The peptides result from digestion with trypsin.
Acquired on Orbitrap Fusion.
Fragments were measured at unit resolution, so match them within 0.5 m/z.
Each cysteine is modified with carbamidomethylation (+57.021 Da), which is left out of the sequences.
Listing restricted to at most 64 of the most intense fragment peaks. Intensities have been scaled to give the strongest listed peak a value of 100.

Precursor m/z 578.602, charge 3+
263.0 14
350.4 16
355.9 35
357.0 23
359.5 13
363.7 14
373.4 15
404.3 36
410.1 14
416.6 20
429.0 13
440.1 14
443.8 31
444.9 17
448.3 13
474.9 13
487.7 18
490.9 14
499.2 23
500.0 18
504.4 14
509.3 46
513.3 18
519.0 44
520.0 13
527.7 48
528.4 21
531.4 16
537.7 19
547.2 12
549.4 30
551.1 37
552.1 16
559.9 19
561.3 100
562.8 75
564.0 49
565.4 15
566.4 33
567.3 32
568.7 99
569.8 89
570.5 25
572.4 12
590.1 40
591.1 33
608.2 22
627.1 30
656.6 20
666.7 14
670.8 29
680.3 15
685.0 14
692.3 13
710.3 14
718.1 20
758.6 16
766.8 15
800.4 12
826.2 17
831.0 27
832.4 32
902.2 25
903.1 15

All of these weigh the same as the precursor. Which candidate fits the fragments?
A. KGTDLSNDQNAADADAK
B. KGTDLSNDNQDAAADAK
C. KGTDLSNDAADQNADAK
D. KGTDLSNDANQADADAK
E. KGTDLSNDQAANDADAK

D, namely KGTDLSNDANQADADAK. Matching b and y ions: 13 for A, 10 for B, 10 for C, 15 for D and 11 for E.

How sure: very high, 99%
Fragment annotation: 519.0: y5, 590.1: y6, 404.3: y4, 566.4: y11^2+, 832.4: y8, 902.2: b9, 608.2: b12^2+, 416.6: y8^2+ or b8^2+, 718.1: y7, 758.6: b15^2+, 666.7: y13^2+, 520.0: y5 13C